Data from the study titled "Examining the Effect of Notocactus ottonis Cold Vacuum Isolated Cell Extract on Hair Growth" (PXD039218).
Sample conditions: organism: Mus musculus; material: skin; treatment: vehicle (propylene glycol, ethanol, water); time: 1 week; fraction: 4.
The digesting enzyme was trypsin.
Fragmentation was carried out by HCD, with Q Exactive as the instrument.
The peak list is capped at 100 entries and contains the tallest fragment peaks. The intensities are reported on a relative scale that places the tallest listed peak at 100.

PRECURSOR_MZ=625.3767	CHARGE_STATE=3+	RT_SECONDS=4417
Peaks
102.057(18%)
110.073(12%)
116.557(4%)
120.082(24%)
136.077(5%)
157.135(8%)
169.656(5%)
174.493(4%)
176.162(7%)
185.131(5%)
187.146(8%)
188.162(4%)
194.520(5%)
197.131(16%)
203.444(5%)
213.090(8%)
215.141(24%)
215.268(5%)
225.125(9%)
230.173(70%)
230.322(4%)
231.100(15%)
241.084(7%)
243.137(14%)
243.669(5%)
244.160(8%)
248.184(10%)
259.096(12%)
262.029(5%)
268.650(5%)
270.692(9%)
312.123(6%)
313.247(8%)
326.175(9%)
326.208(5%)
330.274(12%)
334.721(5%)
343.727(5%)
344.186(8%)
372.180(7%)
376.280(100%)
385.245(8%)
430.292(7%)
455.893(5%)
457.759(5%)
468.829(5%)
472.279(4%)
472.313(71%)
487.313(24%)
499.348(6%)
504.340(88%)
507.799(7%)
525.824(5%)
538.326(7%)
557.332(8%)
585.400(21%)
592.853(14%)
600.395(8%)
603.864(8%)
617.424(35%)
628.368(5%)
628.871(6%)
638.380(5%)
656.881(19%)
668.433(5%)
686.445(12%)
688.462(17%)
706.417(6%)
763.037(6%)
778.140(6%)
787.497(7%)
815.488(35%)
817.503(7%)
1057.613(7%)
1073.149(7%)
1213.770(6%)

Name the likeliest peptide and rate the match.
NK[+229.1629]LTELEEALQK[+229.1629] (prob. 0.99)

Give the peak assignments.
ion	m/z
y1	376.280
y2	504.340
b2	472.313
intact tag	230.173
b5	815.488
y3	617.424
y2-17	487.313
internal LT	215.141
b3	585.400
imm. E	102.057
y4	688.462
internal LT-18	197.131
internal TE	231.100
internal EL	243.137
internal EE	259.096
b4	686.445
internal LTE-18	326.175
internal EL-18	225.125
y2-17^2+	244.160
internal AL-28	157.135
y3-17	600.395
internal TE-18	213.090
internal LT-28	187.146
internal LTE	344.186
y5	817.503
internal ELE	372.180
internal EE-18	241.084
b7	1057.613
a5	787.497
b4-18	668.433
internal AL	185.131
b4^2+	343.727
b4-18^2+	334.721

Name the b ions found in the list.
b2, b3, b4, b5 and b7.